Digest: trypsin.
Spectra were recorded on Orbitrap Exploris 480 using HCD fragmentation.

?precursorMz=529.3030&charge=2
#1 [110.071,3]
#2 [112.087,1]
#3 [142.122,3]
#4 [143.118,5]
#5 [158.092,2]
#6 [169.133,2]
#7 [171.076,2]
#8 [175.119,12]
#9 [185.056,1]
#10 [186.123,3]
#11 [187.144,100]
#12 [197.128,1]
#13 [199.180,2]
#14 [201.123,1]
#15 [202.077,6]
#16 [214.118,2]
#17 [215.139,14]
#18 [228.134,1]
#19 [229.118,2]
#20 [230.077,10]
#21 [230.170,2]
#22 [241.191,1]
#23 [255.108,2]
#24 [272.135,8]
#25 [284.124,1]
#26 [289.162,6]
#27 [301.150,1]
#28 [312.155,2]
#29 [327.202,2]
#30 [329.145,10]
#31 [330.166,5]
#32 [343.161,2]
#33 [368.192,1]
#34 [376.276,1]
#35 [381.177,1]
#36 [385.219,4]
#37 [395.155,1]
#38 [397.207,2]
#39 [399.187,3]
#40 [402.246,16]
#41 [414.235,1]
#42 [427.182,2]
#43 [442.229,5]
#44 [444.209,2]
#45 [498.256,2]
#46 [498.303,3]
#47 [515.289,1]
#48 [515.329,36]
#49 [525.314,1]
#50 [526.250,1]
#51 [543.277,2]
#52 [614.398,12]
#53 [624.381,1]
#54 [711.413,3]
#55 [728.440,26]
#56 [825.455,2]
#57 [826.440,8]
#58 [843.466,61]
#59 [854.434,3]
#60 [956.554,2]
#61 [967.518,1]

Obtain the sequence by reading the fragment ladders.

Precursor m/z 529.3030, charge 2+, neutral mass 1056.591 Da.

y fragments, read from the C-terminus, starting with one water and one proton (19.018):
y1 175.119: +156.101 = R
y2 289.162: +114.043 = N
y3 402.246: +113.084 = L/I
y4 515.329: +113.083 = L/I
y5 614.398: +99.069 = V
y6 728.440: +114.042 = N
y7 843.466: +115.026 = D
y8 956.554: +113.088 = L/I
Final y -> MH+: 101.04 = T

b ladder, read from the N-terminal end, beginning with a proton (1.007):
b2 215.139: +214.132 = a mass that would fit L/I + T
b3 330.166: +115.027 = D
b4 444.209: +114.043 = N
b5 543.277: +99.068 = V

Answer: the peptide is TLDNVLINR, with calculated mass 1056.593 Da. These steps cannot tell L from I.

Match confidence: 99%
Peaks accounted for: y1+ = 175.119, y2+ = 289.162, y3+ = 402.246, y4+ = 515.329, y5+ = 614.398, y6+ = 728.440, y7+ = 843.466, y8+ = 956.554, b2+ = 215.139, b3+ = 330.166, b4+ = 444.209, b5+ = 543.277, y1-NH3+ = 158.092, y2-NH3+ = 272.135, y3-NH3+ = 385.219, y4-NH3+ = 498.303, y6-NH3+ = 711.413, y7-H2O+ = 825.455, y7-NH3+ = 826.440, b2-H2O+ = 197.128, b3-H2O+ = 312.155, b4-NH3+ = 427.182, b5-NH3+ = 526.250, a2+ = 187.144, int(NV-CO) = 186.123, int(LD-CO) = 201.123, int(NV) = 214.118, int(IN) = 228.134, int(LD) = 229.118, int(DN) = 230.077, int(NVL) = 327.202, int(DNV) = 329.145, int(LDN) = 343.161, int(LDNV) = 442.229, immonium R-NH3 = 112.087